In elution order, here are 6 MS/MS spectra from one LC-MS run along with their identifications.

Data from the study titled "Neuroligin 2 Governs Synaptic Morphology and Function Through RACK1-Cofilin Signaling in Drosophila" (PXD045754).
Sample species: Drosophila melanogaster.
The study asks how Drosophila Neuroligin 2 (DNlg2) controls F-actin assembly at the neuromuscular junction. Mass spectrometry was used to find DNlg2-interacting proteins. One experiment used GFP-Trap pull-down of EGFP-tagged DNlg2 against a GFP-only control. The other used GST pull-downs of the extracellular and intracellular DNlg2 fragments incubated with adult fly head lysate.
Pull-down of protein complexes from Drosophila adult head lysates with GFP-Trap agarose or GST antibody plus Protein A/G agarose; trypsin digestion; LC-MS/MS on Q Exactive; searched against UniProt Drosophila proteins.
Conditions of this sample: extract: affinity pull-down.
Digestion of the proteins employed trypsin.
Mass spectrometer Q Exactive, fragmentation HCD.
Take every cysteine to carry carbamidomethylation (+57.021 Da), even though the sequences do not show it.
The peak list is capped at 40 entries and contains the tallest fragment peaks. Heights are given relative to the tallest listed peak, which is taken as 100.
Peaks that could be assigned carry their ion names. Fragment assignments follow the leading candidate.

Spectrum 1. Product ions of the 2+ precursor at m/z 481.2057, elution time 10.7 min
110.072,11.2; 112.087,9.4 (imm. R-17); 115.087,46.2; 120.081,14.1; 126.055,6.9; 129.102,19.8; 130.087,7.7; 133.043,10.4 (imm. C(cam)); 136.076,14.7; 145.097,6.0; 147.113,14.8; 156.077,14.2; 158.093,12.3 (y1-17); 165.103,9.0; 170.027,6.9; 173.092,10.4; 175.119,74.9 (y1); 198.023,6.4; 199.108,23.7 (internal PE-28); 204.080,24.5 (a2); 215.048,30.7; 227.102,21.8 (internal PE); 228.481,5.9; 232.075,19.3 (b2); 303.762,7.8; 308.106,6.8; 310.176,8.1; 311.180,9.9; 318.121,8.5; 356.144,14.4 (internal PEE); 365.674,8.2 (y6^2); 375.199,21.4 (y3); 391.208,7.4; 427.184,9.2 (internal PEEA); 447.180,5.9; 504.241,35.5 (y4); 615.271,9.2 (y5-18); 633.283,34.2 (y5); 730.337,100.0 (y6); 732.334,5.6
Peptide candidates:
#1 ACPEEAER: 99%
Mods: only the fixed ones; Chemical formula: C37H60N12O16S; Matched intensity: 60%; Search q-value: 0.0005; Protein's organism: Drosophila melanogaster; Order not shown by the fragments: A1-C2, A6-E7

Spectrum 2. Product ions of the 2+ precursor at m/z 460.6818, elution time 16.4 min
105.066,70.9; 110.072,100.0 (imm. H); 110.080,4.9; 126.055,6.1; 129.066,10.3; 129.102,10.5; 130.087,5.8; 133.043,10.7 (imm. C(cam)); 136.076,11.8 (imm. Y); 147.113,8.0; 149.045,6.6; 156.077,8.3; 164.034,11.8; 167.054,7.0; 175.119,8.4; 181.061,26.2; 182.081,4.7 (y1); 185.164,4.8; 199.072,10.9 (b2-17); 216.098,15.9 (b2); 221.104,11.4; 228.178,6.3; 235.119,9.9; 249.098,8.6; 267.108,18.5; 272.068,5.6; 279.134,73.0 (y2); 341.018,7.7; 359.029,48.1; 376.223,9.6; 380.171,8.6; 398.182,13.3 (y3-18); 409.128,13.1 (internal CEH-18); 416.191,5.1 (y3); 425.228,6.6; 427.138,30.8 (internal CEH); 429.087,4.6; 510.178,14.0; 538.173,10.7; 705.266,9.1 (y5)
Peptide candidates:
#1 SQCEHPY: 90%
Mods: only the fixed ones; Chemical formula: C38H53N11O14S; Matched intensity: 45%; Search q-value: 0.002; Protein's organism: Drosophila melanogaster; Order not shown by the fragments: S1-Q2, C3-E4

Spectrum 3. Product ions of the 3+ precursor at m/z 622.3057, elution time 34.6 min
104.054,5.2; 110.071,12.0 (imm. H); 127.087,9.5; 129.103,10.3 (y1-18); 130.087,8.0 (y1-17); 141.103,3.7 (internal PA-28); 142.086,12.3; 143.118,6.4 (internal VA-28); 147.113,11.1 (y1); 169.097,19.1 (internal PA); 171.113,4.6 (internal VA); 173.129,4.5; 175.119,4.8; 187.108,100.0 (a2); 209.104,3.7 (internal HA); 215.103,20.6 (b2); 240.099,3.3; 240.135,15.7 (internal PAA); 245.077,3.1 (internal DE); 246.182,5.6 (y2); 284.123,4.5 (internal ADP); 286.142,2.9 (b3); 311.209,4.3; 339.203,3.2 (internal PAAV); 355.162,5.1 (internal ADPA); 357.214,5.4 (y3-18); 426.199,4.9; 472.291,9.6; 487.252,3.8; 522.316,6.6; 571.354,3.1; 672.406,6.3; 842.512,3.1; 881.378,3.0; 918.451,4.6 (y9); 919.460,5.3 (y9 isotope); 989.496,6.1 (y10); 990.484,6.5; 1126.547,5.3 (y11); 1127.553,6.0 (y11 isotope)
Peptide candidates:
#1 DVADPAAVHASGNGLDEVK: 90%
Mods: none; Chemical formula: C78H125N23O30; Matched intensity: 75%; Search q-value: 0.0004; Order not shown by the fragments: D1-V2, D4-V8, S11-E17

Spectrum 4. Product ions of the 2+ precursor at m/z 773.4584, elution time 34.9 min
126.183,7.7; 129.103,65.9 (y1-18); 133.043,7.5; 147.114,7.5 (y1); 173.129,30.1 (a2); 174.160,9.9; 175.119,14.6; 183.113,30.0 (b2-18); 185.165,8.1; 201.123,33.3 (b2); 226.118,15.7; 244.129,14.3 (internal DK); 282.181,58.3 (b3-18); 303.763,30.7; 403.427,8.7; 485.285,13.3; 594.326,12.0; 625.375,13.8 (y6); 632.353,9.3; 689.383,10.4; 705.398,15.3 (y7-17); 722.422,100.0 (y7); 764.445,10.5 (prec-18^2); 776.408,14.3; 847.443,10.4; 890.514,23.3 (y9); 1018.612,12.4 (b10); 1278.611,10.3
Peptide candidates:
#1 VTVIDKPAPPNGPLK: 90%
Mods: none; Chemical formula: C71H120N18O20; Matched intensity: 69%; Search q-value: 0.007; Protein's organism: Drosophila melanogaster; Order not shown by the fragments: V1-T2, V3-K6, P7-A8, N11-L14

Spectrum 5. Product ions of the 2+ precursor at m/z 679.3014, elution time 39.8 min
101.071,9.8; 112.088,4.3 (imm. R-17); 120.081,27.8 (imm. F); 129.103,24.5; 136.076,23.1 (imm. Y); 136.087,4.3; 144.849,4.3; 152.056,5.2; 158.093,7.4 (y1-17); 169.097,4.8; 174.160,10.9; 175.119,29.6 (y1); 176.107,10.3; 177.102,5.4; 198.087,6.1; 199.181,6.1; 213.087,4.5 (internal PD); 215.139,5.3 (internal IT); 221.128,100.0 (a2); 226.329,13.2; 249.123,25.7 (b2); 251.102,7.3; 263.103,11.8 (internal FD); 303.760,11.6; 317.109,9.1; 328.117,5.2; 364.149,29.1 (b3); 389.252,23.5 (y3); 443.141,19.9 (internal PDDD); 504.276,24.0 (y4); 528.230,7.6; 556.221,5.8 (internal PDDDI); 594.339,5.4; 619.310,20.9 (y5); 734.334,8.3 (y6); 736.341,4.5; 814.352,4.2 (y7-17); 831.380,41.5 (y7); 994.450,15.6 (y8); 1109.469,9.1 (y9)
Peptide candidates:
#1 TFDYPDDDITR: 99%
Mods: none; Chemical formula: C59H84N14O23; Matched intensity: 74%; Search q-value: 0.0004; Protein's organism: Drosophila melanogaster; Order not shown by the fragments: T1-F2, I9-T10

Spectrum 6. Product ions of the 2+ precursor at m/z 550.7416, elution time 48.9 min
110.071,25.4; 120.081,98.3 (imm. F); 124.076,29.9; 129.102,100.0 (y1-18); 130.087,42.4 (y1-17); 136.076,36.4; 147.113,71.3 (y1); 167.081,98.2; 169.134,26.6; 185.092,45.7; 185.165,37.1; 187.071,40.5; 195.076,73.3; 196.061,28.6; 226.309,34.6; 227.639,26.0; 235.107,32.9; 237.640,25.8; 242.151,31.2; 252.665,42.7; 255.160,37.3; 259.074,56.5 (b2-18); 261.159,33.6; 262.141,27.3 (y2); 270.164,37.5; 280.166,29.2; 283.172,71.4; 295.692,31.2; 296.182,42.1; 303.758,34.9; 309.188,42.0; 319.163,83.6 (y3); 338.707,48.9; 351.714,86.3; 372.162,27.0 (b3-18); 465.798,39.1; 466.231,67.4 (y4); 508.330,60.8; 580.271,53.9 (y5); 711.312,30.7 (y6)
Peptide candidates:
#1 EM(+15.99)LMNFGDK: 99%
Mods: oxidation on M2; Chemical formula: C46H73N11O16S2; Matched intensity: 35%; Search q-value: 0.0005; Order not shown by the fragments: E1-L3